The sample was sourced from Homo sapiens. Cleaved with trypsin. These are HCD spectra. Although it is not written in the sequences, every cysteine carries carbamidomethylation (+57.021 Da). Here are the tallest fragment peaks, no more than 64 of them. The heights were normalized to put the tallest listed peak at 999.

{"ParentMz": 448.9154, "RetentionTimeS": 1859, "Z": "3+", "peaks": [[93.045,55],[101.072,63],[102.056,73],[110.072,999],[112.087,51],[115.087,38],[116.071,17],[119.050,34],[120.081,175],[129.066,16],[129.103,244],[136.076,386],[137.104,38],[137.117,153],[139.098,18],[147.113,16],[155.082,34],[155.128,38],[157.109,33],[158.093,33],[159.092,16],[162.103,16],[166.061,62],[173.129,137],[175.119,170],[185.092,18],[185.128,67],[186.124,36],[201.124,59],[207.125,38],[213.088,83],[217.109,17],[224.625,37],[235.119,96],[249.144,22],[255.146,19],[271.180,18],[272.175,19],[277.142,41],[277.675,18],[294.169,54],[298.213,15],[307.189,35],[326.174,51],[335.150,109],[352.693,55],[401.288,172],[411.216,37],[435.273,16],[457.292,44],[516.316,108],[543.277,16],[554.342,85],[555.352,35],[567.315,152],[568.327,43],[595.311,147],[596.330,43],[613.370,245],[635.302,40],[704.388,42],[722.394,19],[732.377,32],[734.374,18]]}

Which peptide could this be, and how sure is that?
* RHPGFHPDLLR [0.99]

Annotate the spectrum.
* 110.072 = imm H
* 112.087 = imm R-17
* 120.081 = imm F
* 155.082 = int(PG)
* 157.109 = y1-18
* 158.093 = y1-17
* 175.119 = y1
* 185.092 = int(PD-28)
* 207.125 = int(HP-28)
* 213.088 = int(PD)
* 224.625 = b4^2
* 235.119 = int(HP)
* 271.180 = y2-17
* 277.142 = b2-17
* 294.169 = b2
* 307.189 = y5^2
* 326.174 = int(PDL)
* 401.288 = y3
* 516.316 = y4
* 567.315 = a5
* 595.311 = b5
* 613.370 = y5
* 732.377 = b6

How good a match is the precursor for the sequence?
We calculate m/z 448.9143, so the error is +2.4 ppm.

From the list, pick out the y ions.
y1, y3, y4 and y5.

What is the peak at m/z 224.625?
m/z 224.625 is assigned as b4^2, that is, the first 4 residues (RHPG), charge 2+.

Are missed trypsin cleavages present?
Number missed: 1, directly after R1.